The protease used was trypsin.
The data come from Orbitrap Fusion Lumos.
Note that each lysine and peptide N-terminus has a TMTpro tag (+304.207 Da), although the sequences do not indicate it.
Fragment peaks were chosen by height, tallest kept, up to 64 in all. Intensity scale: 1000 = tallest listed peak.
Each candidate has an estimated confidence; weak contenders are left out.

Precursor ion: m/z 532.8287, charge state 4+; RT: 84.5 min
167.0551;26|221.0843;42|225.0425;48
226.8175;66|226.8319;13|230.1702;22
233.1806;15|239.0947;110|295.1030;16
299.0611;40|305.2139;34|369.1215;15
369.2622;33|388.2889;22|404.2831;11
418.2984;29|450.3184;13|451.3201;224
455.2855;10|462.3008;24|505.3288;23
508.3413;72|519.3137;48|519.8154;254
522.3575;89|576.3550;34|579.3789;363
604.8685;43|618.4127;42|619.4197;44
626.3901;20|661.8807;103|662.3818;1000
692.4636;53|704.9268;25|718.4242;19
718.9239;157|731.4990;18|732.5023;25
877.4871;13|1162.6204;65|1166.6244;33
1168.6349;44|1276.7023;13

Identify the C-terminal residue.
Lysine, K.

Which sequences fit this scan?
KWDLGDILGAK (99%)

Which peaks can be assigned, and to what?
{"662.3818": "b6²⁺", "579.3789": "y3", "519.8154": "b3²⁺", "451.3201": "y1", "718.9239": "b7²⁺", "522.3575": "y2", "692.4636": "y4", "604.8685": "b5²⁺", "305.2139": "whole tag", "576.3550": "b4²⁺", "369.2622": "b1²⁺", "462.3008": "b2²⁺", "505.3288": "y2-NH3"}

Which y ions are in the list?
y1, y2, y3 and y4.

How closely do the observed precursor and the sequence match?
Since the calculated m/z is 532.8291, the error works out to -0.8 ppm.

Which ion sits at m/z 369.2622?
m/z: 369.2622 | Ion: b1²⁺ | Description: the first residue (K), charge 2+